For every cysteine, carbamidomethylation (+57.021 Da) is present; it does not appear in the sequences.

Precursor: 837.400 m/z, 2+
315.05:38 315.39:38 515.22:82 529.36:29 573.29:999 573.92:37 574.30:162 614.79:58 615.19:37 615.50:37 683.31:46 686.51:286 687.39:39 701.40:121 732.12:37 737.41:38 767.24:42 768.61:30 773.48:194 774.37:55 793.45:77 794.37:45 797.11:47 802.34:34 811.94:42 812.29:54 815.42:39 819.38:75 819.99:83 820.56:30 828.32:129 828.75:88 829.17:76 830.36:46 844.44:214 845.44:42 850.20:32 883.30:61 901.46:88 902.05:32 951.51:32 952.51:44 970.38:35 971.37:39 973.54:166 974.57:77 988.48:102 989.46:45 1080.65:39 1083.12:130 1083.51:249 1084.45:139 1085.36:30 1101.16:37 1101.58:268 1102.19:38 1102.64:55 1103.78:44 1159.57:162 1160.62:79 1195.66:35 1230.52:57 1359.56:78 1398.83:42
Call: SQVEAWEASLPAEEK [99%]
Intensity explained: 64% | Bonds covered: 7 of 14 | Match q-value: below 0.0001 | From protein: Uncharacterized protein (AB1Y20_016408, A0AB34IF34) | Taxon: Prymnesium parvum | Order not fixed by the main ion series: S1-A5, P11-E13, E14-K15
Assignments: 573.29 = y5, 686.51 = y6, 773.48 = y7, 844.44 = y8, 973.54 = y9, 1159.57 = y10, 515.22 = b5, 701.40 = b6, 901.46 = b8, 988.48 = b9, 1101.58 = b10, 1398.83 = b13, 683.31 = b6-H2O, 970.38 = b9-H2O, 971.37 = b9-NH3, 1083.51 = b10-H2O, 828.32 = p-H2O²⁺, 687.39 = y6 M+1, 774.37 = y7 M+1, 845.44 = y8 M+1, 974.57 = y9 M+1, 989.46 = b9 M+1, 1084.45 = b10-H2O M+1, 1160.62 = y10 M+1

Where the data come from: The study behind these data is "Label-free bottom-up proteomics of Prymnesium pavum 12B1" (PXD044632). organism=Prymnesium parvum. The sample: strain: 12B1; material: lyophilized cell pellet; extract: tryptic peptides (urea/SDS lysate). The sample was digested using trypsin. Instrument: Orbitrap Fusion (fragmentation by CID). Fragment tolerance: 0.5 m/z.